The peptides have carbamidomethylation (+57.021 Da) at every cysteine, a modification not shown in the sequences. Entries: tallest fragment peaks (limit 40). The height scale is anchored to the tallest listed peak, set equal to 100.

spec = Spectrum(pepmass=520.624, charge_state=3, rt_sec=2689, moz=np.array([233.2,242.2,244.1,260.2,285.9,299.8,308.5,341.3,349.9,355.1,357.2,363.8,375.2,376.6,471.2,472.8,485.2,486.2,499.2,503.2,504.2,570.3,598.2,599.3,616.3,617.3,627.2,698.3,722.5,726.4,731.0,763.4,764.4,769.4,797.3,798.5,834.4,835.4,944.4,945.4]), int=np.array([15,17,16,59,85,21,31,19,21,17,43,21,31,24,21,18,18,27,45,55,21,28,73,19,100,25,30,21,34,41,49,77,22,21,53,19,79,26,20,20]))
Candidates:
#1 VNREVQAFLQDLK (prob. 0.99)
PTMs: none
Intensity explained: 77%
Cleavages seen: 9 of 12
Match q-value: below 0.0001
Protein's organism: Bacillus subtilis
Residues whose order the peaks leave open: N2-E4, L12-K13
Assigned peaks: y2-H2O = 242.2; y2 = 260.2; b5++ = 299.8; b6-NH3++ or b6-H2O++ = 355.1; y3-H2O = 357.2; b6++ = 363.8; y3 = 375.2; a4 = 471.2; b8++ or y8-H2O++ = 472.8; y4-H2O = 485.2; y4-NH3 = 486.2; b4 = 499.2; y4 = 503.2; y4 iso1 = 504.2; a5 = 570.3; b5 = 598.2; y5 = 616.3; y5 iso1 = 617.3; b12-H2O++ = 698.3; b6 = 726.4; y12++ = 731.0; y6 = 763.4; y6 iso1 = 764.4; b7 = 797.3; b7 iso1 = 798.5; y7 = 834.4; y7 iso1 = 835.4; b8 = 944.4; y8-NH3 = 945.4

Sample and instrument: Organism(s): Bacillus subtilis subsp. subtilis NCIB 3610 = ATCC 6051 = DSM 10. Conditions of this sample: strain: NCIB 3610; material: pellicle biofilm cells; time: 28 h. Protein cleavage by trypsin. Fragment ions were generated by HCD. Fragment tolerance: 0.5 m/z.